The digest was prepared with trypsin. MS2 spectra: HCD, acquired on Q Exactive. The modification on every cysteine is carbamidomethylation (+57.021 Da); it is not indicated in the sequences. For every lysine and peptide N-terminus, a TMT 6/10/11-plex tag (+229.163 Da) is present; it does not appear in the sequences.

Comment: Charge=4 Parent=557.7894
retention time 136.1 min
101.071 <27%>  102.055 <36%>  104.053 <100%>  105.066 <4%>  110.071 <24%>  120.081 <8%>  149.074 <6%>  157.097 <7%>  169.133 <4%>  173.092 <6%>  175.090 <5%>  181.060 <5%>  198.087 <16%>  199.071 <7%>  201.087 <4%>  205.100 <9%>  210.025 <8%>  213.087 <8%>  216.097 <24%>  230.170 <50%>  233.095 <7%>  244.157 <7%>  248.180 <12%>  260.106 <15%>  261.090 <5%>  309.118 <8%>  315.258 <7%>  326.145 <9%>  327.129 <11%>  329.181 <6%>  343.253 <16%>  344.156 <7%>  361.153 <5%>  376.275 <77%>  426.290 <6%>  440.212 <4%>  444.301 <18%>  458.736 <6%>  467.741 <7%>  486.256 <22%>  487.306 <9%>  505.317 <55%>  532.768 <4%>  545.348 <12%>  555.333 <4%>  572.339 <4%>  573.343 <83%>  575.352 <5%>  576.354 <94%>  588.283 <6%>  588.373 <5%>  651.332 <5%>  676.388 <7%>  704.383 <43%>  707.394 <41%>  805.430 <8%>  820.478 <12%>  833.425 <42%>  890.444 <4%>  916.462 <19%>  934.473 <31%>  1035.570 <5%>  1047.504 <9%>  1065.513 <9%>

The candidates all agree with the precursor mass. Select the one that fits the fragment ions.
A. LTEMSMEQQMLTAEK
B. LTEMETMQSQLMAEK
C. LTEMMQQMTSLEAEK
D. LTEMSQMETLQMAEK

B, i.e. LTEMETMQSQLMAEK. Per candidate, the matched b and y ions number 7 for A, 13 for B, 7 for C and 8 for D.

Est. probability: 99%
Peak identities:
m/z 376.275: y1
m/z 505.317: y2
m/z 576.354: y3
m/z 707.394: y4
m/z 820.478: y5
m/z 1035.570: y7
m/z 343.253: b1
m/z 444.301: b2
m/z 573.343: b3
m/z 704.383: b4
m/z 833.425: b5
m/z 934.473: b6
m/z 1065.513: b7
m/z 487.306: y2-H2O
m/z 244.157: y2-H2O 2+
m/z 426.290: b2-H2O
m/z 555.333: b3-H2O
m/z 916.462: b6-H2O
m/z 1047.504: b7-H2O
m/z 315.258: a1
m/z 545.348: a3
m/z 676.388: a4
m/z 805.430: a5
m/z 173.092: internal AE-CO
m/z 198.087: internal QS-H2O
m/z 201.087: internal AE
m/z 205.100: internal TM-CO
m/z 216.097: internal QS
m/z 233.095: internal TM
m/z 260.106: internal MQ
m/z 261.090: internal EM
m/z 326.145: internal QSQ-H2O
m/z 329.181: internal SQL
m/z 344.156: internal QSQ
m/z 361.153: internal TMQ
m/z 101.071: imm Q
m/z 102.055: imm E
m/z 104.053: imm M
m/z 230.170: intact tag